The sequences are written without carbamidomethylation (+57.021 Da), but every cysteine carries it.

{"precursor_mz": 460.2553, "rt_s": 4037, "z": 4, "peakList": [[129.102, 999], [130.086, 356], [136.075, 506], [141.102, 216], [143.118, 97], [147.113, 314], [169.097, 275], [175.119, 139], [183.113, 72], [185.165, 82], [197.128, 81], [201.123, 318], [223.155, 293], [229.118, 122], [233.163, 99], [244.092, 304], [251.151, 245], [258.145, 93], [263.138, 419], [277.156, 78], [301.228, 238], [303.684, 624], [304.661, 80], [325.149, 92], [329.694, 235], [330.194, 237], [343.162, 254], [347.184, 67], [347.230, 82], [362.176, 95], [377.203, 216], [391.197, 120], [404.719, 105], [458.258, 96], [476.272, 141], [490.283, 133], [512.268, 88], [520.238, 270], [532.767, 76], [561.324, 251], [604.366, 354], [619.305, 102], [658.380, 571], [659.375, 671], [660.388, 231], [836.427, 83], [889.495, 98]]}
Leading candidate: HINKDDIIDAVKESLK
Certainty: 99%
Mods: none; Molecular formula: C80H136N22O27; Calculated mass: 1836.9945 Da; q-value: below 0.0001; Residues the ladder does not order: H1-I2, N3-D5, A10-V11, S14-L15
Fragment annotation: 129.102 -> y1-H2O, 130.086 -> y1-NH3, 147.113 -> y1, 223.155 -> a2, 251.151 -> b2, 304.661 -> b5(2+), 347.184 -> b3-H2O, 347.230 -> y3, 362.176 -> b6(2+), 458.258 -> y4-H2O, 476.272 -> y4, 532.767 -> b9(2+), 604.366 -> y5, 836.427 -> b7, 889.495 -> y8
Likely interfering peptide: YLNEVVPALTEK/3 at m/z 459.25, with 277.156 -> b2, 377.203 -> y3, 391.197 -> b3, 520.238 -> b4, 561.324 -> y5, 619.305 -> b5, 658.380 -> y6

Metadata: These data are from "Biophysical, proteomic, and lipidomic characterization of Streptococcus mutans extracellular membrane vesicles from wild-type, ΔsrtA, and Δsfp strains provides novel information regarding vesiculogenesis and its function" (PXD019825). This one is from Streptococcus mutans serotype C. Recorded for this sample: material: cytoplasmic membrane; medium: Terleckyj defined medium; genotype: wild type. Protein cleavage by trypsin. Instrument of acquisition: Q Exactive HF.